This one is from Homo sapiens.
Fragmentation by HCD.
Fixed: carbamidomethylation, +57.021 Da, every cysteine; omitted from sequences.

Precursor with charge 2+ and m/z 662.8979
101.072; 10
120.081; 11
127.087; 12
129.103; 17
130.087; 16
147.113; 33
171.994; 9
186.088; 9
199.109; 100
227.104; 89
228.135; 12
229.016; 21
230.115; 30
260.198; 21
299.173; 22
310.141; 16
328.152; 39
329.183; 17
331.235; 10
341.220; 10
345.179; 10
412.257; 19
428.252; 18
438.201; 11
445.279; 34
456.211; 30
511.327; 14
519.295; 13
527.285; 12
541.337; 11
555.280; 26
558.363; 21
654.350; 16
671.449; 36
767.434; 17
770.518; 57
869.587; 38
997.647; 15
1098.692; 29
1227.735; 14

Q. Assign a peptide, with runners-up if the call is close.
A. PETQVVLINAIK
Confidence in the match: confident
Not ruled out: none found

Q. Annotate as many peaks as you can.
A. 147.113 y1; 260.198 y2; 331.235 y3; 445.279 y4; 558.363 y5; 671.449 y6; 770.518 y7; 869.587 y8; 997.647 y9; 1098.692 y10; 1227.735 y11; 227.104 b2; 328.152 b3; 456.211 b4; 555.280 b5; 654.350 b6; 767.434 b7; 129.103 y1-H2O; 130.087 y1-NH3; 428.252 y4-NH3; 541.337 y5-NH3; 310.141 b3-H2O; 438.201 b4-H2O; 199.109 a2; 527.285 a5; 186.088 internal-NA; 228.135 internal-QV; 230.115 internal-TQ; 299.173 internal-INA; 329.183 internal-TQV; 341.220 internal-LIN; 412.257 internal-LINA; 101.072 Q immonium

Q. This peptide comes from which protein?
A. Talin-2 (TLN2, Q9Y4G6), residues 2075 to 2086.

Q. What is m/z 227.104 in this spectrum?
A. The annotation at m/z 227.104 is b2, which stands for the first 2 residues (PE), charge 1+.

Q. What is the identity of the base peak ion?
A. m/z 199.109 is identified as a2, representing the first 2 residues (PE), charge 1+, minus CO.

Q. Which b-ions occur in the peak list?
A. b2, b3, b4, b5, b6 and b7.